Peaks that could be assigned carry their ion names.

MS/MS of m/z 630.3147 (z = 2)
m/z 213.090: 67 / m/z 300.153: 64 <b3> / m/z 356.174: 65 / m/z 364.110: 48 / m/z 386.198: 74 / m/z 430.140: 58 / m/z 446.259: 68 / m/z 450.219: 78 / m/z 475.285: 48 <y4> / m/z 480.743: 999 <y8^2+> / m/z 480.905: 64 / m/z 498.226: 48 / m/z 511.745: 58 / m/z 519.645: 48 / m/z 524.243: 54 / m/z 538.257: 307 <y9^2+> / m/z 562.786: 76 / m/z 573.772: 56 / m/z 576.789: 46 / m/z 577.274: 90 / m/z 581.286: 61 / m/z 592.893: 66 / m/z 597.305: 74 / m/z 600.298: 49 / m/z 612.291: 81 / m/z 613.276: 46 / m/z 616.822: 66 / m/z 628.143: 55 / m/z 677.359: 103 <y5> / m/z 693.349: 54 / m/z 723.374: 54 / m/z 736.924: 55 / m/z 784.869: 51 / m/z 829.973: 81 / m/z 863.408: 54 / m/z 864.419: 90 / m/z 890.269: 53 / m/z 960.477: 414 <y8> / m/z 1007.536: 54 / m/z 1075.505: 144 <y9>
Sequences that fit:
1. ALDPADW(+15.99)TVQK	40%
2. something else	60%
Precursor neutral mass: 1258.615 Da

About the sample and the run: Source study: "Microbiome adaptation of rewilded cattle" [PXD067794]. Sample species: Bos taurus. The sample: material: feces; setting: rewilded free-ranging herd, forest and coastal foraging; extract: microbial cell protein, in-gel tryptic digest. Digestion: trypsin. Acquisition instrument: timsTOF Pro.